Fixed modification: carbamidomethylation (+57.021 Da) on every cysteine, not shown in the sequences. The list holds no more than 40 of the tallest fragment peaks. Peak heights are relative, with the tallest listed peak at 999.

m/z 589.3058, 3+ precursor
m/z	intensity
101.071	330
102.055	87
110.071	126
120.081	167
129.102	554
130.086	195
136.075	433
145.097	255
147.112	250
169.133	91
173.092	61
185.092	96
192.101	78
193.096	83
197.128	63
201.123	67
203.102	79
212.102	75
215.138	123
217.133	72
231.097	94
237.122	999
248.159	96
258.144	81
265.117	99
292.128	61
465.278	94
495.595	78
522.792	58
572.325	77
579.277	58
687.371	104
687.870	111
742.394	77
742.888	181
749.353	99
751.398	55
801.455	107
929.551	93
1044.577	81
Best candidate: TYQTEVDKLRAANEK, 0.99
Theoretical neutral mass: 1764.9006 Da
Precursor mass error: -2.9 ppm
Intensity explained: 72%
Backbone bonds with an ion: 7 of 14
Matched peaks:
101.071	330	Q immonium
102.055	87	E immonium
110.071	126	?
120.081	167	?
129.102	554	y1-H2O
130.086	195	y1-NH3
136.075	433	Y immonium
145.097	255	?
147.112	250	y1
169.133	91	?
173.092	61	?
185.092	96	?
192.101	78	?
193.096	83	?
197.128	63	?
201.123	67	?
203.102	79	internal-TE-CO
212.102	75	?
215.138	123	?
217.133	72	?
231.097	94	internal-TE
237.122	999	a2
248.159	96	?
258.144	81	y2-H2O
265.117	99	b2
292.128	61	internal-YQ
465.278	94	y8++
495.595	78	?
522.792	58	y9++
572.325	77	y10++
579.277	58	?
687.371	104	y12++
687.870	111	y12++ isotope
742.394	77	y13-H2O++
742.888	181	y13-NH3++
749.353	99	?
751.398	55	y13++
801.455	107	y7
929.551	93	y8
1044.577	81	y9

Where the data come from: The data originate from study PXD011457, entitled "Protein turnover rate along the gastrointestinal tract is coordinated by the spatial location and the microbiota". Taxon: Mus musculus. Sample details: fraction: SAX fraction pH 11. The protease used was trypsin. Tandem mass spectra were obtained by HCD.